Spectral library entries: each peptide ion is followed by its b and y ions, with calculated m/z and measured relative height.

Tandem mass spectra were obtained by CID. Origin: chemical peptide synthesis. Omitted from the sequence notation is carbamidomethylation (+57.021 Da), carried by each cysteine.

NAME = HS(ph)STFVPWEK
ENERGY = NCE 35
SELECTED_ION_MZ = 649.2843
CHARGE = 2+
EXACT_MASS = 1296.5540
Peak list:
276.155	6 "y2+"
305.065	6 "b2+"
370.144	1 "b6++"
453.740	3 "y7++"
462.235	4 "y3+"
493.144	2 "b4+"
497.256	2 "y8++"
511.710	1 "b8++"
559.287	100 "y4+"
576.232	4 "b9++"
640.213	77 "b5+"
658.356	7 "y5+"
739.281	49 "b6+"
805.424	4 "y6+"
836.334	3 "b7+"
906.472	7 "y7+"
993.504	10 "y8+"
1022.413	3 "b8+"
1151.456	5 "b9+"
1160.502	6 "y9+"

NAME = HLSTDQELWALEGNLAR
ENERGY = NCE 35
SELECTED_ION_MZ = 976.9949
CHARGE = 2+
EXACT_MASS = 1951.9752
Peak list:
338.182	2 "b3+"
359.240	2 "y3+"
439.230	2 "b4+"
473.283	4 "y4+"
530.305	39 "y5+"
554.257	30 "b5+"
555.764	6 "b9++"
571.819	2 "y10++"
659.347	37 "y6+"
682.315	7 "b6+"
700.370	1 "y12++"
772.431	42 "y7+"
808.407	2 "y14++"
811.358	22 "b7+"
843.468	78 "y8+"
851.923	1 "y15++"
854.420	2 "b15++"
889.939	2 "b16++"
908.465	10 "y16++"
924.442	37 "b8+"
1029.548	64 "y9+"
1110.521	42 "b9+"
1142.632	41 "y10+"
1181.559	28 "b10+"
1271.674	20 "y11+"
1294.643	29 "b11+"
1399.733	51 "y12+"
1423.685	35 "b12+"
1480.707	3 "b13+"
1514.760	13 "y13+"
1594.750	4 "b14+"
1615.807	17 "y14+"
1702.839	100 "y15+"
1707.834	5 "b15+"
1778.871	8 "b16+"
1815.924	7 "y16+"

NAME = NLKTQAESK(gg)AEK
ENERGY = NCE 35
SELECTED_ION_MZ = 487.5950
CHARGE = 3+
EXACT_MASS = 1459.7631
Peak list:
147.113	2 "y1+"
228.134	9 "b2+"
229.142	1 "b4++"
276.155	5 "y2+"
293.171	1 "b5++"
295.169	2 "y4++"
328.690	5 "b6++"
338.685	9 "y5++"
347.193	10 "y3+"
356.229	1 "b3+"
393.211	5 "b7++"
403.206	3 "y6++"
436.727	2 "b8++"
438.725	6 "y7++"
457.277	5 "b4+"
553.278	8 "y9++"
557.796	2 "b9++"
585.336	8 "b5+"
589.330	10 "y4+"
593.315	3 "b10++"
617.325	100 "y10++"
656.373	10 "b6+"
657.836	14 "b11++"
673.867	26 "y11++"
676.362	35 "y5+"
785.415	5 "b7+"
805.405	10 "y6+"
872.447	1 "b8+"
876.442	4 "y7+"

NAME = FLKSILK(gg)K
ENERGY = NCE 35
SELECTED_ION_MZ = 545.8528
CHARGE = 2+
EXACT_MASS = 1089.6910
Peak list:
261.160	9 "b2+"
389.255	25 "b3+"
415.777	91 "y6++"
472.319	16 "y7++"
472.800	13 "b7++"
476.287	12 "b4+"
502.335	30 "y3+"
589.371	11 "b5+"
615.419	23 "y4+"
702.455	100 "b6+"
830.546	45 "y6+"
943.630	3 "y7+"
944.593	21 "b7+"

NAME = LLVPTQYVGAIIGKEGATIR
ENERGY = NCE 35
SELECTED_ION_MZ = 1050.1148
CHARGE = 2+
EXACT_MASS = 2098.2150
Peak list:
517.309	5 "y5+"
646.352	4 "y6+"
724.417	2 "y14++"
774.447	3 "y7+"
788.446	2 "y15++"
815.466	4 "b7+"
831.468	17 "y8+"
838.970	2 "y16++"
855.993	1 "b17++"
887.497	100 "y17++"
914.535	2 "b8+"
937.031	17 "y18++"
944.552	12 "y9+"
963.059	1 "b19++"
971.556	2 "b9+"
993.573	3 "y19++"
1057.636	5 "y10+"
1128.674	4 "y11+"
1155.677	3 "b11+"
1185.695	21 "y12+"
1268.761	2 "b12+"
1284.763	9 "y13+"
1325.783	1 "b13+"
1447.827	8 "y14+"
1575.885	1 "y15+"
1582.920	2 "b15+"
1773.986	7 "y17+"